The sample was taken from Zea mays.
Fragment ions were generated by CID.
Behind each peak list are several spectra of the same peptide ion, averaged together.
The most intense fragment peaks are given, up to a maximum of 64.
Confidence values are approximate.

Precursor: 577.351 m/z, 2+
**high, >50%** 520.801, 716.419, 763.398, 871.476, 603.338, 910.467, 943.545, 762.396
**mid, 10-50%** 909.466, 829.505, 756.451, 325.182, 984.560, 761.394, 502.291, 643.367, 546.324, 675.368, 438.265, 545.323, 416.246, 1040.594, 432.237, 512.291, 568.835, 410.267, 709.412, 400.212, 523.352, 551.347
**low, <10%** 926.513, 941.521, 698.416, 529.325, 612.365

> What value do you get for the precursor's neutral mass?
M = (m/z − 1.00728) × 2 = 1152.687 Da.

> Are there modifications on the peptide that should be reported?
No, nothing to report.

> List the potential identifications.
LPNLLTGLQGK (prob. 99%)

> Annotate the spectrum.
325.18 b3, 400.21 internal-TGLQ, 410.27 a4, 438.27 b4, 502.29 y5, 512.29 y10-NH3²⁺, 520.80 y10²⁺, 523.35 a5, 551.35 b5, 568.84 p-NH3²⁺, 603.34 y6, 698.42 y7-H2O, 709.41 b7, 716.42 y7, 829.51 y8, 926.51 y9-NH3, 943.55 y9, 1040.59 y10

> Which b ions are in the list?
b3, b4, b5 and b7.

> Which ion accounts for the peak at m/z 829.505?
The peak at m/z 829.505 is assigned to y8, which represents the last 8 residues (LLTGLQGK), charge 1+.

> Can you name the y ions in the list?
y5, y6, y7, y8, y9 and y10.